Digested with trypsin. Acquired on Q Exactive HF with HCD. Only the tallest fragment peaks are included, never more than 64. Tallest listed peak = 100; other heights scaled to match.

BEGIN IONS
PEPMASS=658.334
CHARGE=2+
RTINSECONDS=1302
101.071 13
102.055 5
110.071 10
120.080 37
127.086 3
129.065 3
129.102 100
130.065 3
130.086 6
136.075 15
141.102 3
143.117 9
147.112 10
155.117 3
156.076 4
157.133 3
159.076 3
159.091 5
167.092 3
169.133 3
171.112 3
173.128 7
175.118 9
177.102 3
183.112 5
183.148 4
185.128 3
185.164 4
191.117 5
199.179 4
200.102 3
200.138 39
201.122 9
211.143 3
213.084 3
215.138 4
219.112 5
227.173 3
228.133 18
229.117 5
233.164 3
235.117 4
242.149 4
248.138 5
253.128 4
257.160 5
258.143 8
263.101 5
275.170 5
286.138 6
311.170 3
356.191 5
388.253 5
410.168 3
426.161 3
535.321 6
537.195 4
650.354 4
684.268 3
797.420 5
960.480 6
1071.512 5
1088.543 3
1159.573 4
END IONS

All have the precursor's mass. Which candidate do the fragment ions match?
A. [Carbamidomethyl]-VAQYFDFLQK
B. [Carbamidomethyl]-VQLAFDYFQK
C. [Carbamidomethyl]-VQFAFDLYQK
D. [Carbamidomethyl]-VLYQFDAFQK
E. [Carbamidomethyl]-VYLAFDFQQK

A

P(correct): 0.90
Labelled peaks:
  101.071 imm(Q)
  120.080 imm(F)
  129.102 a_1+
  130.086 y_1-NH3+
  136.075 imm(Y)
  147.112 y_1+
  200.102 int. AQ
  200.138 a_2+
  228.133 b_2+
  242.149 int. LQ
  257.160 y_2-H2O+
  258.143 y_2-NH3+
  263.101 int. FD
  275.170 y_2+
  356.191 b_3+
  388.253 y_3+
  410.168 int. FDF
  426.161 int. YFD
  535.321 y_4+
  650.354 y_5+
  797.420 y_6+
  960.480 y_7+
  1071.512 y_8-NH3+
  1088.543 y_8+
  1159.573 y_9+